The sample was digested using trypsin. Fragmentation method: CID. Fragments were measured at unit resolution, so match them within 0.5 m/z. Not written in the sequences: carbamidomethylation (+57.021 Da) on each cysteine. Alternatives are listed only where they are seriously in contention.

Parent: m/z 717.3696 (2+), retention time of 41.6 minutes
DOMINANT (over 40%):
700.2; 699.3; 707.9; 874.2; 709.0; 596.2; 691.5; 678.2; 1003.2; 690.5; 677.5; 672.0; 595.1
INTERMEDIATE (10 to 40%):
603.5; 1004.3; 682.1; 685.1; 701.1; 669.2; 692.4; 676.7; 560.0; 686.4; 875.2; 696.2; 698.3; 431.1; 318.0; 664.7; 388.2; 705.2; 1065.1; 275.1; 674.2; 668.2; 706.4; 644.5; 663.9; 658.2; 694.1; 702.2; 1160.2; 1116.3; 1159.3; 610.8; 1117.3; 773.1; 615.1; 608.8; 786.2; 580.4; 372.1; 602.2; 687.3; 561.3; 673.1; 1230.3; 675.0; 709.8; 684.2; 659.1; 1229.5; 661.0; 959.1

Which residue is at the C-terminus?
Residue: lysine (K).

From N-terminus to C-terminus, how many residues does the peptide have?
The peptide is 14 residues long.

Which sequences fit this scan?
{"GM(+15.99)ILETDGNVIAGK": "high, 99%"}

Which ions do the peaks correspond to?
275.1  y3
318.0  b3
388.2  y4
431.1  b4
560.0  b5
615.1  y12 2+
658.2  y7
661.0  b6
707.9  parent-H2O 2+
773.1  y8
874.2  y9
875.2  y9 iso1
1003.2  y10
1004.3  y10 iso1
1116.3  y11
1159.3  b11
1229.5  y12
1230.3  b12

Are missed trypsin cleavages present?
No missed cleavages.

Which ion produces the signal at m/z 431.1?
m/z 431.1 is identified as b4, representing the first 4 residues (GMIL), charge 1+.